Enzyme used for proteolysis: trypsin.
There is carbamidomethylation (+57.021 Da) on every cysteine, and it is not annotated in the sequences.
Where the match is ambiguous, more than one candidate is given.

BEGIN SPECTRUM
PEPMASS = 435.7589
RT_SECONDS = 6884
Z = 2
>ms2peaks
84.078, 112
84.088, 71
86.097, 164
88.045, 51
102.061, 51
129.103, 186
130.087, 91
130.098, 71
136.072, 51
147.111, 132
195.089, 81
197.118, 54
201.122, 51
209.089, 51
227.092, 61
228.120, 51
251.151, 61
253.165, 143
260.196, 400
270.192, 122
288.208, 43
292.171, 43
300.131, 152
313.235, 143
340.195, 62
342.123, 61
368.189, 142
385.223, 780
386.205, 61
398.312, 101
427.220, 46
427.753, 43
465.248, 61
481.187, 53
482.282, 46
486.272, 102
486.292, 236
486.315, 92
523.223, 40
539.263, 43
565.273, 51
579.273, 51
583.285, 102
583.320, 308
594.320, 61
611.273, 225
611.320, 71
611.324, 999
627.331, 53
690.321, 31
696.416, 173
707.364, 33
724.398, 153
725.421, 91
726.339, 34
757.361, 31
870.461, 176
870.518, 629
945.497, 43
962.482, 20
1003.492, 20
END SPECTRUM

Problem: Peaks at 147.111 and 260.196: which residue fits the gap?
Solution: The two peaks differ by 113.085; this matches leucine or isoleucine (L/I), residue mass 113.084.

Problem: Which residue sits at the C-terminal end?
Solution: K, that is, lysine.

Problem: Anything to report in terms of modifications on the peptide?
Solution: Negative.

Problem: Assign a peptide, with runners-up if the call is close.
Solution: {"IRDPEIK": 0.99}

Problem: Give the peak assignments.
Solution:
- y1, 147.111
- y2, 260.196
- y4, 486.292
- b2, 270.192
- b3, 385.223
- b4, 482.282
- b5, 611.320
- b6, 724.398
- y1-H2O, 129.103
- y1-NH3, 130.087
- y5-H2O, 583.320
- b2-NH3, 253.165
- b3-NH3, 368.189
- b4-NH3, 465.248
- b6-NH3, 707.364
- K-NH3 immonium, 84.078
- L/I immonium, 86.097

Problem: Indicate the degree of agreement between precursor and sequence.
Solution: Since the calculated m/z is 435.7558, the error works out to +7.1 ppm.

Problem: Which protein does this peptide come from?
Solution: Vitellogenin B1 (vtg b1, Q7SZF6), residues 72 to 78; the same sequence is also encoded elsewhere (other genes: 1).

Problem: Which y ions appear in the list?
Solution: y1, y2 and y4.

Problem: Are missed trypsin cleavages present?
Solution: The chain stayed uncut after R2, which makes 1.